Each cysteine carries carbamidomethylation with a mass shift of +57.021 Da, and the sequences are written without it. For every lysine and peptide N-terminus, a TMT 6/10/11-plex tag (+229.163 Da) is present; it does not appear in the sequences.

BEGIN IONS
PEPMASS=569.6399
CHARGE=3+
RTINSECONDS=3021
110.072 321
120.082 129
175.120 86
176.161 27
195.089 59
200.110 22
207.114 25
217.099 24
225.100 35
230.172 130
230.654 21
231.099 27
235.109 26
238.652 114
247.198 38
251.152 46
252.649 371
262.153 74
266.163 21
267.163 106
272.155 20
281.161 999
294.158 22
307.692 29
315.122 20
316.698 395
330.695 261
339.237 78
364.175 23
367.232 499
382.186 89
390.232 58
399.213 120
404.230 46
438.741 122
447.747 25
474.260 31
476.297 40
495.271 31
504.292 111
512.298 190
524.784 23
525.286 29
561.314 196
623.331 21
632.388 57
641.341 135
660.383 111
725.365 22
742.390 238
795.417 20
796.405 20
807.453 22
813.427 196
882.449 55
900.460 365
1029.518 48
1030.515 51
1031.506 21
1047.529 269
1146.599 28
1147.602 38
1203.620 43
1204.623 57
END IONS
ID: HHGVFSATELHSR
How sure: 99%
PTMs: only the fixed ones
Chemical formula: C72[13C]4H116N23[15N]O21
Error: +7.4 ppm
Matched intensity: 87%
Backbone bonds with an ion: 12 of 12
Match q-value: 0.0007
Source protein: Glutamine synthetase catalytic region (Dhaf_1327, B8G265)
Position in protein: 547-559
Measured neutral mass: 1705.898 Da
Order not shown by the fragments: none
Matched peaks:
imm H	110.072
imm F	120.082
y1	175.120
internal HG	195.089
y3^2+	200.110
internal FS-CO	207.114
internal FS-H2O	217.099
internal HS	225.100
cleaved tag	230.172
internal TE	231.099
internal FS	235.109
internal LH	251.152
b2^2+	252.649
y2	262.153
b3-H2O^2+	272.155
b3^2+	281.161
internal HGV	294.158
b4^2+	330.695
a1	339.237
b1	367.232
y3-NH3	382.186
y3	399.213
b5^2+	404.230
b6-H2O^2+	438.741
b6^2+	447.747
b7-H2O^2+	474.260
a2	476.297
y4-NH3	495.271
b2	504.292
y4	512.298
b8-H2O^2+	524.784
b8-H2O^2+ M+1	525.286
b3	561.314
y5-H2O	623.331
a4	632.388
y5	641.341
b4	660.383
y6-NH3	725.365
y6	742.390
y7-H2O	795.417
y7-NH3	796.405
b5	807.453
y7	813.427
y8-H2O	882.449
y8	900.460
y9-H2O	1029.518
y9-H2O M+1	1030.515
y9	1047.529
y10	1146.599
y10 M+1	1147.602
y11	1203.620
y11 M+1	1204.623

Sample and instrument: Derived from Desulfitobacterium hafniense DCB-2. Conditions of this sample: strain: DCB-2; material: cells; extract: OFF-Gel peptide fraction; fraction: 10. The digestion used trypsin. Fragmentation by HCD; spectra measured on Orbitrap Fusion Lumos.